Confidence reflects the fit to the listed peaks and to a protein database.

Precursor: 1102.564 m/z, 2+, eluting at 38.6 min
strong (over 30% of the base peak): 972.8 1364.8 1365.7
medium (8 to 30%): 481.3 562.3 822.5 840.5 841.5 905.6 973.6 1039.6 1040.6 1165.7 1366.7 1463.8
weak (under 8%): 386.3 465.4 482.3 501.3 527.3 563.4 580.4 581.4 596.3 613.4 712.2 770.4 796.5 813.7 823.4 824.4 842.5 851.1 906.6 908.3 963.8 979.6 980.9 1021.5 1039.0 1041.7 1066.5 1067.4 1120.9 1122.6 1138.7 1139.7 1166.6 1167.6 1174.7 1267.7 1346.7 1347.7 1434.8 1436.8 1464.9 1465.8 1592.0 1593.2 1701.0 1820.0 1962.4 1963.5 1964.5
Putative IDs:
- MEPPASKVPEVPTAPATDAAPK - near certain, 99%
Formula: C97H158N24O32S
Calculated monoisotopic mass: 2203.1195 Da
Backbone bonds with an ion: 11 of 21
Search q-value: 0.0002
From protein: Septin-9 (SEPTIN9, Q9UHD8)
Precursor neutral mass: 2203.113 Da
Fragment matches:
ion	m/z
y4	386.3
y5	501.3
b6	613.4
y8	770.4
y16²⁺	796.5
b8-H2O	822.5
b8	840.5
y9	841.5
y9 13C	842.5
y20²⁺	972.8
y11-H2O	1021.5
y11	1039.6
y11 13C	1040.6
b10	1066.5
b10 13C	1067.4
y12	1138.7
b11	1165.7
b11 13C	1166.6
y13	1267.7
y14	1364.8
y14 13C	1365.7
b14	1434.8
y15	1463.8
y15 13C	1464.9

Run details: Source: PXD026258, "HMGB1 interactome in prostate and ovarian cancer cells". Organism(s): Homo sapiens. Sample conditions: material: cancer cells. Protease used: trypsin. The instrument was LTQ Orbitrap Velos, and the fragmentation method was CID. Low-resolution MS/MS; allow 0.5 m/z on fragment masses.